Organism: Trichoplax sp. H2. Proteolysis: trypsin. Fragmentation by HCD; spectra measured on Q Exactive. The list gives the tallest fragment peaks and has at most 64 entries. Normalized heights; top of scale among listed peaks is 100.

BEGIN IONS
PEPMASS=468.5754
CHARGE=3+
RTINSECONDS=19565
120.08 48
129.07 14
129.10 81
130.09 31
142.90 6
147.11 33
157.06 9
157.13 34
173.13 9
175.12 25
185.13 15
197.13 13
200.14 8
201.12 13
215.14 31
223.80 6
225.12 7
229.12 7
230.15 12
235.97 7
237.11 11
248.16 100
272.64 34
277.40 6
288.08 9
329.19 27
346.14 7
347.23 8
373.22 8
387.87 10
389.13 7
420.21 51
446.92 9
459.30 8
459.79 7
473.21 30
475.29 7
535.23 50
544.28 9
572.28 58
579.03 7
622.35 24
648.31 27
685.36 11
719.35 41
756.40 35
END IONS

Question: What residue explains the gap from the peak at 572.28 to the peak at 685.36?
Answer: Gap of 113.08 observed, consistent with residue mass 113.08 for leucine or isoleucine (L/I).

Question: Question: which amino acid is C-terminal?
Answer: K = lysine.

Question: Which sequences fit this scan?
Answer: SNDRVIALDGDTK
Confidence: confident
Other possibilities: none

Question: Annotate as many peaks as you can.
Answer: y(1)-H2O at 129.10; y(1)-NH3 at 130.09; y(1) at 147.11; internal IA-CO at 157.13; internal IA at 185.13; internal LD-CO at 201.12; internal LD at 229.12; y(2)-H2O at 230.15; b(4)^2+ at 237.11; y(2) at 248.16; internal DGD at 288.08; internal DGDT at 389.13; y(4) at 420.21; b(4) at 473.21; y(5) at 535.23; a(5) at 544.28; b(5) at 572.28; y(6) at 648.31; b(6) at 685.36; y(7) at 719.35; b(7) at 756.40